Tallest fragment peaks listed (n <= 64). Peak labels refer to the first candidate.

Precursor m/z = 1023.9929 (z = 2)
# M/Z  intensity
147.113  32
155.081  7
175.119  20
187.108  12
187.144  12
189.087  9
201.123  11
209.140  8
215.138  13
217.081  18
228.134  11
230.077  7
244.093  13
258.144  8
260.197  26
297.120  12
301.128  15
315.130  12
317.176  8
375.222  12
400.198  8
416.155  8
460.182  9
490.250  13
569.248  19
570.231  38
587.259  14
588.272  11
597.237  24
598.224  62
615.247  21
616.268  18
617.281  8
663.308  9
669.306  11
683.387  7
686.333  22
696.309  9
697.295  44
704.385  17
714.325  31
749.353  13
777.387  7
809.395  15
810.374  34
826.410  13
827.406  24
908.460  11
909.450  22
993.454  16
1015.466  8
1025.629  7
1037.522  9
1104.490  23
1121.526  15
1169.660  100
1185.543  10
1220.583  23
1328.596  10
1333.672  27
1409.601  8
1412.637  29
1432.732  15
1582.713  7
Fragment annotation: 147.113 is y1 +K | 260.197 is y2 +L | 375.222 is y3 +D | 490.250 is y4 +D | 704.385 is y6 +TL | 993.454 is y8 +C(cam)E | 1121.526 is y9 +Q | 1220.583 is y10 +V | 1333.672 is y11 +L | 1432.732 is y12 +V | 315.130 is b3 +QAD | 615.247 is b5 +YH | 714.325 is b6 +V | 827.406 is b7 +L | 1104.490 is y9-NH3 | 297.120 is b3-H2O | 460.182 is b4-H2O | 597.237 is b5-H2O | 598.224 is b5-NH3 | 696.309 is b6-H2O | 697.295 is b6-NH3 | 809.395 is b7-H2O | 810.374 is b7-NH3 | 908.460 is b8-H2O | 909.450 is b8-NH3 | 663.308 is b11-H2O++ | 587.259 is a5 | 1015.466 is p-NH3++ | 187.144 is int. TL-CO | 215.138 is int. TL | 228.134 is int. VQ | 301.128 is int. YH | 400.198 is int. YHV | 416.155 is int. DYH
Top hit: QADYHVLVQC(cam)ETLDDLK, 0.99
Molecular formula: C88H139N23O31S; Theoretical neutral mass: 2045.9728 Da; Error: -0.8 ppm; Taxon: Schistosoma mansoni; Observed mass: 2045.971 Da; Order not fixed by the main ion series: Q1-D3, Y4-H5, C10-E11, T12-L13

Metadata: Organism(s): Schistosoma mansoni. Experimental condition: material: male posterior third (back end); time: adult, 45 days after mouse infection; sex: male. Enzyme used for proteolysis: trypsin.